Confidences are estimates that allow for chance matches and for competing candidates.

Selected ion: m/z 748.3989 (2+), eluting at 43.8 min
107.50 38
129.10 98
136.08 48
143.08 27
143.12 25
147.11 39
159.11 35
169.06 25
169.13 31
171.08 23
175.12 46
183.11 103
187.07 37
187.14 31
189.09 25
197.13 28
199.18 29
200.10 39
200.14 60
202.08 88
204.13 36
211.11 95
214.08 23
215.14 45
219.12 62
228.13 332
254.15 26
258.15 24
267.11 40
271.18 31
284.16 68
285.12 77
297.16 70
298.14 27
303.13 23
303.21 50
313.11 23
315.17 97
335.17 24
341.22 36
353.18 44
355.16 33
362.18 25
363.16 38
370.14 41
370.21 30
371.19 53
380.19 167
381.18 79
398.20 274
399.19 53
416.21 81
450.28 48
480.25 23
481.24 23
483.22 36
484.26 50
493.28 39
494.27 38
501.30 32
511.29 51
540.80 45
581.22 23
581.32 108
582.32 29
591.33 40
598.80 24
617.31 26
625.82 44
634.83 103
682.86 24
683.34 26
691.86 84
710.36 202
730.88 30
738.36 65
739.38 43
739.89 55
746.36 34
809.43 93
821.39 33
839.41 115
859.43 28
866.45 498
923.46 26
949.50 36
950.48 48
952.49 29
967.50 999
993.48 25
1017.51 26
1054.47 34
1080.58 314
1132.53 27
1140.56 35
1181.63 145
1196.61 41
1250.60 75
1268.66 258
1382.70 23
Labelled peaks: y1 at 147.11, y2 at 303.21, y3 at 450.28, y4 at 581.32, y5 at 710.36, y6 at 809.43, y7 at 866.45, y8 at 967.50, y9 at 1080.58, y9++ at 540.80, y10 at 1181.63, y10++ at 591.33, y11 at 1268.66, y11++ at 634.83, y12 at 1382.70, y12++ at 691.86, b2 at 228.13, b3 at 315.17, b4 at 416.21, y1-H2O at 129.10, y8-H2O at 949.50, y8-NH3 at 950.48, y10-H2O++ at 582.32, y12-H2O++ at 682.86, y12-NH3++ at 683.34, b2-NH3 at 211.11, b3-H2O at 297.16, b3-NH3 at 298.14, b4-H2O at 398.20, b4-NH3 at 399.19, b5-H2O at 511.29, a2 at 200.14, precursor-NH3++ at 739.89, internal-ST-H2O at 171.08, internal-TI-CO at 187.14, internal-ST at 189.09, internal-TI-H2O at 197.13, internal-NS at 202.08, internal-TI at 215.14, internal-TGV at 258.15, internal-NST-H2O at 285.12, internal-NST at 303.13
Proposed peptide: LNSTITGVEMFRK (0.99)
Modified residues: none
Elemental formula: C65H110N18O20S
Theoretical neutral mass: 1494.7864 Da
Precursor error: -2.1 ppm
Share of listed intensity explained: 67%
Bond coverage: 12 of 12
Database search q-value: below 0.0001

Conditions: The biological source of the sample is Maribacter sp. MAR_2009_72. Conditions of this sample: strain: MAR_2009_72 (DSM 29384); material: cells; medium: HaHa_100V with 0.3 g/L casamino acids; treatment: galactose; dose: 2 g/L; time: harvest at OD600 0.25. The proteins were cleaved with trypsin. Recorded with HCD fragmentation (instrument: Q Exactive HF).